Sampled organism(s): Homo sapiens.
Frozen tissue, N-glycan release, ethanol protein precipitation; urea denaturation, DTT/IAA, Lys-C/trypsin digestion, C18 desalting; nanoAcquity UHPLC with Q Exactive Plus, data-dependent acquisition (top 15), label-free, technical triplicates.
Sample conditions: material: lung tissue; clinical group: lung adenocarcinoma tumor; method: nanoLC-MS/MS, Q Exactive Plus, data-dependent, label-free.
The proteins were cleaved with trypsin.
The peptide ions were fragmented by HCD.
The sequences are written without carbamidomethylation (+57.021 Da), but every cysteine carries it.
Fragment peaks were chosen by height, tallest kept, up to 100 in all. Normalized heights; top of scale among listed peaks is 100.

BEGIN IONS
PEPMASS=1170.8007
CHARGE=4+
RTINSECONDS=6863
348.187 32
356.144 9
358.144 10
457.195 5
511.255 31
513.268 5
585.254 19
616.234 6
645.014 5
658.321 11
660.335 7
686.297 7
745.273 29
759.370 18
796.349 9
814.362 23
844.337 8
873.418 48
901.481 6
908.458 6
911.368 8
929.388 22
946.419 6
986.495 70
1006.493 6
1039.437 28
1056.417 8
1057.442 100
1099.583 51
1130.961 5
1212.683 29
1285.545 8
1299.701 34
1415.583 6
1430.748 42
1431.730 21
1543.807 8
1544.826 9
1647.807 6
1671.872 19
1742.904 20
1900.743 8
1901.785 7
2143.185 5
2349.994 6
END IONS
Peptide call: PEETQTQDQPMEEEEVETFAFQAEIAQLMSLIINTFYSNK picked at isotope +1
Certainty: strong
Competing matches: none close
Modifications: none
Elemental formula: C205H312N48O73S2
Monoisotopic mass: 4678.1619 Da
Neutral mass: 4679.174 Da (M+1 peak)
Order not shown by the fragments: P1-E3, P10-M11, E12-V16, E17-I25, S38-K40
Interpreted peaks: 1057.442 = b9; 986.495 = y8; 1099.583 = y9; 873.418 = y7; 1430.748 = y12; 1299.701 = y11; 348.187 = y3; 511.255 = y4; 745.273 = PMEEEE internal; 1212.683 = y10; 1039.437 = b9-H2O; 814.362 = b7; 929.388 = b8; 1742.904 = y15; 1671.872 = y14; 585.254 = b5; 759.370 = y6; 658.321 = y5; 358.144 = PME internal; 796.349 = b7-H2O; 356.144 = b3; 911.368 = b8-H2O; 1543.807 = y13; 1285.545 = b11; 1900.743 = b16; 686.297 = b6; 616.234 = PMEEE internal; 457.195 = b4